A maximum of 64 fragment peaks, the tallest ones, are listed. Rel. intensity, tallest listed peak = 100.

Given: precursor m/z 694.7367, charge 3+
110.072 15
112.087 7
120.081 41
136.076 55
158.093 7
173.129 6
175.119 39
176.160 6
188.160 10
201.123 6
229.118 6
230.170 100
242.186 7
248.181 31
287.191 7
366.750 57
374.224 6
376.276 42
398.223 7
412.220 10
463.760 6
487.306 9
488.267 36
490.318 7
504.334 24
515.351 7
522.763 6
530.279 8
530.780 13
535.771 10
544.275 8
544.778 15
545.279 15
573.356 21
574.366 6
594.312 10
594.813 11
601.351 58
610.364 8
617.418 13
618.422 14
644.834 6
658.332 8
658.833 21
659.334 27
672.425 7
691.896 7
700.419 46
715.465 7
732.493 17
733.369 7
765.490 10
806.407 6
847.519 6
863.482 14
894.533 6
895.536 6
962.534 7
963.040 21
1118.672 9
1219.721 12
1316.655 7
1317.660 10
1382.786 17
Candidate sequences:
1) (tmt)-GSNLVYTGTLDSLK(tmt)R (99%)
Mods: a TMT 6/10/11-plex tag on the N-terminus and a TMT 6/10/11-plex tag on K14; Molecular formula: C86[13C]8H158N22[15N]2O28; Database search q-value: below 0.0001; Neutral mass: 2081.188 Da
Labelled peaks: immonium R-NH3 112.09, immonium Y 136.08, y1-NH3 158.09, y1 175.12, whole tag 230.17, b1 287.19, y4 2+ 366.75, b2 374.22, b3 488.27, y2-NH3 515.35, a4 573.36, b4 601.35, y9 2+ 610.36, a5 672.43, y10 2+ 691.90, b5 700.42, y4-NH3 715.47, y4 732.49, y5 847.52, b6 863.48, y8 1118.67, y9 1219.72, y10 1382.79

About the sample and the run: The sample was sourced from Synechococcus elongatus PCC 7942 = FACHB-805. Cleaved with trypsin. MS instrument: Q Exactive HF.